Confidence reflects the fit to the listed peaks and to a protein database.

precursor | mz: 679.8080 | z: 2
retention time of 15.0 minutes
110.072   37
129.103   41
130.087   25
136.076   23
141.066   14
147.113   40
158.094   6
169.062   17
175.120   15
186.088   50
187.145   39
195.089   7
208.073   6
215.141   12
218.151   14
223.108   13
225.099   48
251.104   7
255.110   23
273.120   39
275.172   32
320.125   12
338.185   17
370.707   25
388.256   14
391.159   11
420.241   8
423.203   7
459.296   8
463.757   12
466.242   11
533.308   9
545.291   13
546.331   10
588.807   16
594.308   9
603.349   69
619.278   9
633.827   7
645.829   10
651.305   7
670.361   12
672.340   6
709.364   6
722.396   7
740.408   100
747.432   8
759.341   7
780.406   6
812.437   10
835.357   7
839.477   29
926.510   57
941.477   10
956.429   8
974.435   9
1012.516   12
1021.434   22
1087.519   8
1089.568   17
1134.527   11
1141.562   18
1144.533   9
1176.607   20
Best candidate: SHIWTDTDNNR - 99%
Mods: none
Chemical formula: C56H83N19O21
Precursor mass error: +0.3 ppm
Share of listed intensity explained: 15%
Cleavages seen: 6 of 10
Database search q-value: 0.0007
Neutral mass: 1357.601 Da
Order taken from the database: S1-H2, T5-D6, T7-D8
Peak annotations: H immonium 110.072 | y1-NH3 158.094 | y1 175.120 | b2 225.099 | b3 338.185 | y5 619.278 | y7 835.357 | b8 956.429 | y8 1021.434 | y9 1134.527
Likely co-fragmented peptide: TLEAEAAHGTVTR (2+, m/z 678.35): b2 215.141 | y5 533.308 | y6 670.361 | y8 812.437 | y10 1012.516 | y11 1141.562

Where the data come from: Proteins were subjected to digestion with trypsin. Fragmentation = HCD.